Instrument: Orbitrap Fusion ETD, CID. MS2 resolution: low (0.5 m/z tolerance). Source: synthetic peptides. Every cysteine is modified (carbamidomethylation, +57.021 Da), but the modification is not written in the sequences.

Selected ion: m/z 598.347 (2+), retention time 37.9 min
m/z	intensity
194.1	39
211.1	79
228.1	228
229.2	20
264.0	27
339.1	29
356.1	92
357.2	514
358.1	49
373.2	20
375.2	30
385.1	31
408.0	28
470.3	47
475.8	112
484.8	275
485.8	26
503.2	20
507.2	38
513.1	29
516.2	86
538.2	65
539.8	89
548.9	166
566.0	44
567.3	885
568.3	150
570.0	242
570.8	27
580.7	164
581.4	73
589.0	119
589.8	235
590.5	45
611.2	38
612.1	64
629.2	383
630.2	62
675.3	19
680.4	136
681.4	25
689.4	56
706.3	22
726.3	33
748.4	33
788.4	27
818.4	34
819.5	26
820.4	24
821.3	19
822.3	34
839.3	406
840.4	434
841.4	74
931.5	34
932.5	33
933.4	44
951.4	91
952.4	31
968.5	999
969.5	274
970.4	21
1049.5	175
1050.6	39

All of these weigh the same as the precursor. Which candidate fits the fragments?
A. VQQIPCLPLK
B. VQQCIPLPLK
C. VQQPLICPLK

B: VQQCIPLPLK. For the b and y ions, the match counts are 13 for A, 15 for B and 11 for C.

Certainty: confident
Peak identities: y3 = 357.2, y4 = 470.3, y5 = 567.3, y6 = 680.4, y7 = 840.4, y8 = 968.5, y8^2+ = 484.8, y9^2+ = 548.9, b2 = 228.1, b3 = 356.1, b4 = 516.2, b5 = 629.2, b6 = 726.3, b7 = 839.3, b9 = 1049.5, y8-NH3 = 951.4, b2-NH3 = 211.1, b5-H2O = 611.2, b5-NH3 = 612.1, b7-H2O = 821.3, y3 isotope = 358.1, y5 isotope = 568.3, b5 isotope = 630.2, y6 isotope = 681.4, y7 isotope = 841.4, y8-NH3 isotope = 952.4, y8 isotope = 969.5, b9 isotope = 1050.6